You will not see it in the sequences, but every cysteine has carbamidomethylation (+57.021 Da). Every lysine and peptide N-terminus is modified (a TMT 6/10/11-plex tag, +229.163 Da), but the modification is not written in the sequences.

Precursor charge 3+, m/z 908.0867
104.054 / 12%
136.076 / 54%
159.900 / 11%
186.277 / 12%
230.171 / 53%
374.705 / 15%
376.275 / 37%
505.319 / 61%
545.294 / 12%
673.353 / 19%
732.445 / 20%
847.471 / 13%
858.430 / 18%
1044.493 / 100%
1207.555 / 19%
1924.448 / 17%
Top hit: WEQGQADYMGMDSFDNIEK
Posterior probability: 99%
Chemical formula: C113[13C]8H178N26[15N]2O39S2
Calculated monoisotopic mass: 2721.2456 Da
Explained intensity: 88%
Bond coverage: 9 of 18
Protein's organism: Danio rerio
Precursor neutral mass: 2721.238 Da
Stretches of unproven order: W1-E2, G4-Q5, A6-D7, M9-F14, N16-I17
Fragment matches:
104.054 / 12% imm(M)
136.076 / 54% imm(Y)
159.900 / 11% n/a
186.277 / 12% n/a
230.171 / 53% whole tag
374.705 / 15% n/a
376.275 / 37% y(1)
505.319 / 61% y(2)
545.294 / 12% b(2)
673.353 / 19% b(3)
732.445 / 20% y(4)
847.471 / 13% y(5)
858.430 / 18% b(5)
1044.493 / 100% b(7)
1207.555 / 19% b(8)
1924.448 / 17% n/a

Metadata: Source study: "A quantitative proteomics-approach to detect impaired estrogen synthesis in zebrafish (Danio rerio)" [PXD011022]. The material is from Danio rerio. Sample conditions: material: testis; time: 21 days exposure. Protease: trypsin. Tandem mass spectra were obtained on Q Exactive.